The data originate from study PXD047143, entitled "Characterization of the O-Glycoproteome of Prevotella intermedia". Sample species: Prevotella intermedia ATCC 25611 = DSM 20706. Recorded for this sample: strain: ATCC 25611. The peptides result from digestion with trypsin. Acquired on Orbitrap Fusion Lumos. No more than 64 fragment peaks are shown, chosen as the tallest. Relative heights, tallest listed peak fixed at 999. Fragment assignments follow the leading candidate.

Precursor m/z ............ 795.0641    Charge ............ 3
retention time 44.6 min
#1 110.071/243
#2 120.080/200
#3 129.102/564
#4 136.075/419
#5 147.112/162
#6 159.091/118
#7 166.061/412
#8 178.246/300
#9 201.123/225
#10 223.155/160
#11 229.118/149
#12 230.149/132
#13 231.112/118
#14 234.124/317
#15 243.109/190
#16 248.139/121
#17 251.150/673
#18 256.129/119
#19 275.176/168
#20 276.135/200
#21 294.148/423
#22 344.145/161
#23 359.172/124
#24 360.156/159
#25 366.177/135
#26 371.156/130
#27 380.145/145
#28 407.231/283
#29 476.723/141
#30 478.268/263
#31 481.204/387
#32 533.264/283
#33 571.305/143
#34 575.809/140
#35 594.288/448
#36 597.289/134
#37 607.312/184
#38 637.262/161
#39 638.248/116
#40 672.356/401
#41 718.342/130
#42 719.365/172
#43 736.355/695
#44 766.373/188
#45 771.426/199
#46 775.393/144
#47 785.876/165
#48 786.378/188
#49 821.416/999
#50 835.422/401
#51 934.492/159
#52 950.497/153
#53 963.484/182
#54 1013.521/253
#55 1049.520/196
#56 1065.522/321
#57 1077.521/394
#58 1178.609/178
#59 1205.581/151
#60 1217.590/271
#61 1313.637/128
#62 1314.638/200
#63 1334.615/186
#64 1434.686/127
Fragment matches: 110.071 is immonium H, 129.102 is y1-H2O+, 147.112 is y1+, 201.123 is int. DI-CO, 223.155 is a2+, 229.118 is int. DI, 230.149 is y2-CH4SO+, 243.109 is int. QN, 251.150 is b2+, 276.135 is y2-H2O+, 294.148 is y2+, 344.145 is int. DDI, 366.177 is b3+, 407.231 is y3+, 478.268 is y4+, 481.204 is b4+, 533.264 is b9++, 594.288 is b5+, 607.312 is y5+, 672.356 is y6-CH4SO+, 718.342 is y6-H2O+, 736.355 is y6+, 766.373 is b13-NH3++, 771.426 is y7-CH4SO+, 835.422 is y7+, 950.497 is b8+, 963.484 is y8+, 1013.521 is y9-CH4SO+, 1065.522 is b9+, 1077.521 is y9+, 1178.609 is b10+, 1205.581 is y10+
Best candidate: IHDDIKVEDIQNQVEEALM(+15.99)K
How sure: 0.99
PTMs: oxidation on M19
Precursor mass error: -1.4 ppm
Bonds covered: 16 of 19
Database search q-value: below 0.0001
Order not fixed by the main ion series: I1-H2, K6-E8